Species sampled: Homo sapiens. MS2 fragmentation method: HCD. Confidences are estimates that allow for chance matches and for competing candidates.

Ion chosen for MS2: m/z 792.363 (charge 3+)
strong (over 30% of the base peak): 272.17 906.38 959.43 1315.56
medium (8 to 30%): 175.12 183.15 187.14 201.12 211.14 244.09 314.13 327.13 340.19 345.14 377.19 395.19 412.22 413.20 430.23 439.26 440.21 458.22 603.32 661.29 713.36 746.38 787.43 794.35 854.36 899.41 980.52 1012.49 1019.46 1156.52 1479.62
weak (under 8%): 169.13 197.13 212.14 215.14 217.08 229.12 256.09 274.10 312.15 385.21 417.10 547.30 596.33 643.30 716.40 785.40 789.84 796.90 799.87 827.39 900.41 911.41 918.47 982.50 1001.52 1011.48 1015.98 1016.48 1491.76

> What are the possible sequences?
1) AGDTLPIEVYC(+57.02)HLPVMC(+57.02)EDR (99%)

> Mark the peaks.
m/z 175.12: y1
m/z 244.09: b3
m/z 256.09: GDT-H2O internal
m/z 274.10: GDT internal
m/z 327.13: b4-H2O
m/z 340.19: PIE internal
m/z 345.14: b4
m/z 430.23: a5
m/z 439.26: PIEV internal
m/z 440.21: b5-H2O
m/z 458.22: b5
m/z 789.84: y12++
m/z 854.36: y13++
m/z 906.38: y7
m/z 959.43: y15++
m/z 1015.98: y16++
m/z 1016.48: y16++ iso1
m/z 1019.46: y8
m/z 1156.52: y9
m/z 1479.62: y11